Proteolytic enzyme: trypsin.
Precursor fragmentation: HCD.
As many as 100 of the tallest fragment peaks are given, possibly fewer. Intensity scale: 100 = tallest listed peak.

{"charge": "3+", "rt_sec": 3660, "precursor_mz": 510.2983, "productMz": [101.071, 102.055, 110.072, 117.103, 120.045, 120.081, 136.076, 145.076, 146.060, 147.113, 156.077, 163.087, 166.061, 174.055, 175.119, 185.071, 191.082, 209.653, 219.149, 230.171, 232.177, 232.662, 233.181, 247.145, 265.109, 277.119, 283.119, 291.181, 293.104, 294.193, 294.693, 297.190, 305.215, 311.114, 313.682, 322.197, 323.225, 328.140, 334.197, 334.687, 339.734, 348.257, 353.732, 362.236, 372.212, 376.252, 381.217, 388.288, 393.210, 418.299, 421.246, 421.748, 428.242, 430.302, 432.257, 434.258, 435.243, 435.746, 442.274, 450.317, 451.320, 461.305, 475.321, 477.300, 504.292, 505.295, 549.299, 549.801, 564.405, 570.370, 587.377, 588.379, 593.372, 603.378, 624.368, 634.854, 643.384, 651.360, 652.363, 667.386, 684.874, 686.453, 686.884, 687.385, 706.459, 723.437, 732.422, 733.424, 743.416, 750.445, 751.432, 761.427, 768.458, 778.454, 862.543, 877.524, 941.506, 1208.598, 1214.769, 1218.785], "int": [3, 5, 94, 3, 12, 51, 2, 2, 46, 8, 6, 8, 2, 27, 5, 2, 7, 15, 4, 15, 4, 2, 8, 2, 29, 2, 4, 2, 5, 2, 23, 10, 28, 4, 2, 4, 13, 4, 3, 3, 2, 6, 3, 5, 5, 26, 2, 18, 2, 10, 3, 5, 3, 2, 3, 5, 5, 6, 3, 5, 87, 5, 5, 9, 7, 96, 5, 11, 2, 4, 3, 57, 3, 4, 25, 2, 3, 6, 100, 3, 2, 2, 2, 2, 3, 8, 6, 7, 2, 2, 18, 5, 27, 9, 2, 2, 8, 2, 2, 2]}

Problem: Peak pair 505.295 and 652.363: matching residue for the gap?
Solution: A residue mass of 147.068, that of phenylalanine (F), matches the observed gap of 147.068.

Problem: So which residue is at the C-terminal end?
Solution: Lysine [K].

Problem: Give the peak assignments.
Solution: 451.320 is y_1, 588.379 is y_2, 294.693 is y_2(2+), 778.454 is y_3, 877.524 is y_4, 376.252 is b_1, 505.295 is b_2, 652.363 is b_3, 751.432 is b_4, 941.506 is b_5, 570.370 is y_2-H2O, 761.427 is y_3-NH3, 381.217 is y_3-NH3(2+), 733.424 is b_4-H2O, 348.257 is a_1, 477.300 is a_2, 624.368 is a_3, 723.437 is a_4, 504.292 is prec-H2O(3+), 219.149 is FV-CO internal, 247.145 is FV internal, 277.119 is EF internal, 328.140 is W(kyn)H internal, 102.055 is immonium E, 110.072 is immonium H, 120.081 is immonium F, 305.215 is tag ion

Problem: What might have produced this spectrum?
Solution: (tmtpro)-AEFVW(kyn)HK(tmtpro) (confidence 90%)

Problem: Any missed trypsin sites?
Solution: Count: 0.

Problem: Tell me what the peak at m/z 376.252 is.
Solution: m/z 376.252 is labelled b_1, which refers to the first residue (A), charge 1+.